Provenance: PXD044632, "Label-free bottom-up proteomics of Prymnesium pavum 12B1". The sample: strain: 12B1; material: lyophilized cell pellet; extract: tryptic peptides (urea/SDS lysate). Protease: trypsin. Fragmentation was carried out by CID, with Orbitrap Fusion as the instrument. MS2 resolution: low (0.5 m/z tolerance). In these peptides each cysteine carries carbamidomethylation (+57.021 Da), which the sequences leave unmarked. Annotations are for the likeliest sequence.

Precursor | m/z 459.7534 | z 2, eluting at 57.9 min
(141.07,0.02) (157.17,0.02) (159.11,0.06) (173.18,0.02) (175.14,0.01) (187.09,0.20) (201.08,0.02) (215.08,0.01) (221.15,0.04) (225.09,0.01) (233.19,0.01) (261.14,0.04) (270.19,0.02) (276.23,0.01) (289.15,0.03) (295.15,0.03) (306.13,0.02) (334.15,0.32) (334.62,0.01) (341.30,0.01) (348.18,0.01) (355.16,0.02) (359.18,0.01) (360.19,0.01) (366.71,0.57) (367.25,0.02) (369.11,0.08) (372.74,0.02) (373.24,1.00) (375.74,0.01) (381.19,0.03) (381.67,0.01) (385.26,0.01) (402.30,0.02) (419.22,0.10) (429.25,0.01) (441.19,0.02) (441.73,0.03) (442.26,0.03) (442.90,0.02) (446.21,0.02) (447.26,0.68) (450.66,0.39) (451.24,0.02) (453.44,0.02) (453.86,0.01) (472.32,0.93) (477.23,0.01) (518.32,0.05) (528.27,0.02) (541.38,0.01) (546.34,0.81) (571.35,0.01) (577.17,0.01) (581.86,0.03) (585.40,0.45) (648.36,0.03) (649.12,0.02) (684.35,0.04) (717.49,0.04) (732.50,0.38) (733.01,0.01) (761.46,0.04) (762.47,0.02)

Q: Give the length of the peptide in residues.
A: 8 residues long.

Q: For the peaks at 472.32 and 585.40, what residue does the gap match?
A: The gap amounts to 113.08; the matching residue is leucine or isoleucine (L/I) at residue mass 113.08.

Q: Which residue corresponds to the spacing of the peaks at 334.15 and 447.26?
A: They sit 113.11 apart, and that matches leucine or isoleucine (L/I) (residue mass 113.08).

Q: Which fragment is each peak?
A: 159.11 -> a2 | 187.09 -> b2 | 306.13 -> a3 | 334.15 -> b3 | 355.16 -> y3-H2O | 366.71 -> y6++ | 373.24 -> y3 | 419.22 -> a4 | 447.26 -> b4 | 450.66 -> prec-H2O++ | 472.32 -> y4 | 518.32 -> a5 | 528.27 -> b5-H2O | 546.34 -> b5 | 585.40 -> y5 | 732.50 -> y6

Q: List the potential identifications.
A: GEFIVPTR (99%)

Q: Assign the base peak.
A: m/z 373.24 is labelled y3, which refers to the last 3 residues (PTR), charge 1+.

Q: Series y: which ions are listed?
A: y3, y4, y5 and y6.

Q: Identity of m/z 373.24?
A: The ion y3 accounts for m/z 373.24: the last 3 residues (PTR), charge 1+.

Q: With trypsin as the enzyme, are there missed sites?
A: The peptide contains none.